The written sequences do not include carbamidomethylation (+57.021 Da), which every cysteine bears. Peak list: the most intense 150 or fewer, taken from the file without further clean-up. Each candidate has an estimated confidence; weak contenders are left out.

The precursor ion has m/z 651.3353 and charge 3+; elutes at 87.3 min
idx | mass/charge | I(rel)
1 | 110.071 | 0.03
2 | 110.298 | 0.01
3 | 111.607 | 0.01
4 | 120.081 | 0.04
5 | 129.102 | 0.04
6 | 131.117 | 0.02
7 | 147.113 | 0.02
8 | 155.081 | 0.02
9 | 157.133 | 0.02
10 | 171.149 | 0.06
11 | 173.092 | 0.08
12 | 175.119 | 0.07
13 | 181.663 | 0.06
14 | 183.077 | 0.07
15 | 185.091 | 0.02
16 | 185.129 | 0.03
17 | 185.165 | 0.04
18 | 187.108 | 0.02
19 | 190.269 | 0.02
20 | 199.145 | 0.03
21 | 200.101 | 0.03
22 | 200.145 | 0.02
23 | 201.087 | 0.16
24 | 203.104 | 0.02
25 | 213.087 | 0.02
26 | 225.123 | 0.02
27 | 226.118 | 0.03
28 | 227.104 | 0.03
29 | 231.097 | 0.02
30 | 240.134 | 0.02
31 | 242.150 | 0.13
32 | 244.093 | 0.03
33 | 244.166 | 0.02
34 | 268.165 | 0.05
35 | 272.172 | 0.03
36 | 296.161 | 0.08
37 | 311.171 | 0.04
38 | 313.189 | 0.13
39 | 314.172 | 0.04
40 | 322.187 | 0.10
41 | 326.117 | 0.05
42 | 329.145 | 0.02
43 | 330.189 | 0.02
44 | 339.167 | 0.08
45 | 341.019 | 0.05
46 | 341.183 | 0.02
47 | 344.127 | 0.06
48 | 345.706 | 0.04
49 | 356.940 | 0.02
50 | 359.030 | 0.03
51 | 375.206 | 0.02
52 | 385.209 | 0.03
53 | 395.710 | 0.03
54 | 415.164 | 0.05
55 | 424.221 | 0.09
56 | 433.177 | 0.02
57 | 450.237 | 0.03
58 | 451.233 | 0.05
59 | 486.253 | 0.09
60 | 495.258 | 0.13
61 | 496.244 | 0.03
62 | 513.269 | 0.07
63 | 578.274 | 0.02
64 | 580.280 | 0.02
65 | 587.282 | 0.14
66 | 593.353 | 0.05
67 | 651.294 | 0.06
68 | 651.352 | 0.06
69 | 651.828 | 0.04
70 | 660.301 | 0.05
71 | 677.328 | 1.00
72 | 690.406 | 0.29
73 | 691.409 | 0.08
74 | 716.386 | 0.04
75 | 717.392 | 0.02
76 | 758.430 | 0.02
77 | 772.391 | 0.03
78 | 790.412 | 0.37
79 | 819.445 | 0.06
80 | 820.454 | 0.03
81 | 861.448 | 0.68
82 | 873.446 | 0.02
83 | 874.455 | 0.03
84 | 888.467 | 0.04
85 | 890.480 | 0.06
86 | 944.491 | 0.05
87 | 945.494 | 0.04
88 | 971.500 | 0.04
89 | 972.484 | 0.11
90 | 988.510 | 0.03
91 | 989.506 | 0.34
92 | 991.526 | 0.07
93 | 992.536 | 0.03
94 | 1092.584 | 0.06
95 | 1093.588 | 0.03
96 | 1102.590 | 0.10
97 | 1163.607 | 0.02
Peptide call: ETMAVVSAATTAEPPAHLR
Reliability: almost certain
Also possible: none in contention
Modified residues: none
Molecular formula: C83H138N24O28S
Intensity explained: 26%
Cleavages seen: 10 of 18
Organism: Mycobacterium tuberculosis
Residues whose order the peaks leave open: E1-T2, M3-A4, V5-A8, P15-L18
Annotation:
- 110.071: immonium H
- 175.119: y1
- 203.104: a2
- 213.087: b2-H2O
- 231.097: b2
- 344.127: b3-H2O
- 345.706: y6(2+)
- 415.164: b4-H2O
- 433.177: b4
- 593.353: y5
- 690.406: y6
- 691.409: y6 iso1
- 819.445: y7
- 820.454: y7 iso1
- 861.448: y17(2+)
- 873.446: y8-NH3
- 890.480: y8
- 991.526: y9
- 992.536: y9 iso1
- 1092.584: y10
- 1093.588: y10 iso1
- 1163.607: y11
Apparently also in the isolation window: EALQALPEEFR, 2+, precursor 651.84. Ions: b2 201.087, b3 314.172, y2 322.187, y3 451.233, b5 513.269, y5 677.328, y6 790.412, y8 989.506, y9 1102.590

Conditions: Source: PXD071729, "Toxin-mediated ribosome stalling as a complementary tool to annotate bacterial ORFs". This one is from Mycobacterium tuberculosis H37Rv. The peptides come from proteins digested with trypsin. MS/MS acquired on Orbitrap Eclipse.